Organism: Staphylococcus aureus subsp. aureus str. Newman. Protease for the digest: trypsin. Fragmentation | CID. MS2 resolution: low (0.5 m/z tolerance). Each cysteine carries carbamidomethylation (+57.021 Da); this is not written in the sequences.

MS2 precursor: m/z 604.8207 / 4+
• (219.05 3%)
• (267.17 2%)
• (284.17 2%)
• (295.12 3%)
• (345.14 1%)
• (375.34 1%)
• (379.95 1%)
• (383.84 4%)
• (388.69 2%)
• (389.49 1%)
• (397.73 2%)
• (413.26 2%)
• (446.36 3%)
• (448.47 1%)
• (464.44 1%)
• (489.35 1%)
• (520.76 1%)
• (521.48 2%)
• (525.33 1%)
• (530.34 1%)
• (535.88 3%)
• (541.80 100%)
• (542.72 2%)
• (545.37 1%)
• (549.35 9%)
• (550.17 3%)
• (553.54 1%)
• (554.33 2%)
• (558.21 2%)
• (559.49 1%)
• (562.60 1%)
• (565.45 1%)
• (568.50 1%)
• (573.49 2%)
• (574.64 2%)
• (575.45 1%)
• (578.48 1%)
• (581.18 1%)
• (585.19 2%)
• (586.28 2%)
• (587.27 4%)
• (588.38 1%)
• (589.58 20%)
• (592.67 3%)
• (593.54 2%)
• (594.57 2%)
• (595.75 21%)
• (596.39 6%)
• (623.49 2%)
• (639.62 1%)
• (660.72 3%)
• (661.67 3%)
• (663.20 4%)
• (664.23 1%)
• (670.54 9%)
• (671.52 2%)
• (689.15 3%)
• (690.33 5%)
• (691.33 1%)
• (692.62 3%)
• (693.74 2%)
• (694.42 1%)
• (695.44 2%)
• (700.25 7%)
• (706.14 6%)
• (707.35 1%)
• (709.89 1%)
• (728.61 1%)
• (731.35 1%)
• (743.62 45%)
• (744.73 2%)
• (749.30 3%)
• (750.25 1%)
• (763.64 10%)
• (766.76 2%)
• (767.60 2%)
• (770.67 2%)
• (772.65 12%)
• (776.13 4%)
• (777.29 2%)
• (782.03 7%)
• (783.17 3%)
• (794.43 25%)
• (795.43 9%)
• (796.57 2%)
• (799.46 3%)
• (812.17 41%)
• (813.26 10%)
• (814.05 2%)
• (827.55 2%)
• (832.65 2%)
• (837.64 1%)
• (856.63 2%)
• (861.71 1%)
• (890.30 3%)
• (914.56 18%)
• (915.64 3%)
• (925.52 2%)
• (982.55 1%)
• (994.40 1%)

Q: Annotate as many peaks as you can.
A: y12 2+ (670.54), y13 2+ (763.64), y14 2+ (812.17), y14 3+ (541.80), y17 2+ (925.52), y20 3+ (743.62), b7 (695.44), b8 (794.43), b8 2+ (397.73), b9 2+ (446.36), b13 2+ (689.15), b5-H2O or y10 2+ (549.35), y21 3+ or b15-NH3 2+ (772.65), b8 13C (795.43)

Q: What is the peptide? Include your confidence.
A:
- TSIQHAGVPWEIGLAETHQTLK (99%)

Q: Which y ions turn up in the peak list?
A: y12, y13, y14, y17 and y20.

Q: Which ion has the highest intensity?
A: The peak at m/z 541.80 is assigned to y14 3+, which represents the last 14 residues (PWEIGLAETHQTLK), charge 3+.

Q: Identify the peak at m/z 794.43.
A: m/z 794.43: b8, the first 8 residues (TSIQHAGV), charge 1+.

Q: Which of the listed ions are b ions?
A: b7, b8, b9 and b13.